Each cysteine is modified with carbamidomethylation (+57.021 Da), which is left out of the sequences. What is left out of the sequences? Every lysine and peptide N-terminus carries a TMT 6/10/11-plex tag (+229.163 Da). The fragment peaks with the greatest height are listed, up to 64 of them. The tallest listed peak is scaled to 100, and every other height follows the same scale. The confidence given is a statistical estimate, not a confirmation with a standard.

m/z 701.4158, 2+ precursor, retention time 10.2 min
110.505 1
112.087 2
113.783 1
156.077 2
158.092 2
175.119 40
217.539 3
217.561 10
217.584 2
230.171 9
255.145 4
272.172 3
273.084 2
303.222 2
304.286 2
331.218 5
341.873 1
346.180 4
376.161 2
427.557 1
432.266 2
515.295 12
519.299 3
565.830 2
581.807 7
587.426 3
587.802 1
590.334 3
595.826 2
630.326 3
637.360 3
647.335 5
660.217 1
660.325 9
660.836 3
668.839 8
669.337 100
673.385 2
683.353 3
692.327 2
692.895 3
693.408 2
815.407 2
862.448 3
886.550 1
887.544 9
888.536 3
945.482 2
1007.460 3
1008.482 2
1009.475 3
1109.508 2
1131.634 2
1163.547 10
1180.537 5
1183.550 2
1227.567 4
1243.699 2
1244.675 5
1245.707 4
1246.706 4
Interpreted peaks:
mz,ion
669.337,y7-H2O
175.119,y1
515.295,y5
887.544,b5
230.171,whole tag
255.145,y2-NH3
630.326,y6
692.895,precursor-NH3²⁺
587.426,b1
272.172,y2
565.830,b8²⁺
815.407,y9
112.087,imm(R-NH3)
158.092,y1-NH3
Leading candidate: KAGGDATAPR, probable
PTMs: only the fixed ones
Calculated mass: 1400.8142 Da
Mass error: +2.1 ppm
Matched intensity: 57%
Measured neutral mass: 1400.817 Da

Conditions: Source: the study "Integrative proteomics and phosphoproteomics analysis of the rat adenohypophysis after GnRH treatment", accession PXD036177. Organism: Rattus norvegicus. Conditions of this sample: material: adenohypophysis; multiplexed conditions: negative control and GnRH (gonadorelin) treated. The sample was digested using trypsin. Instrument: Q Exactive HF; fragmentation: HCD.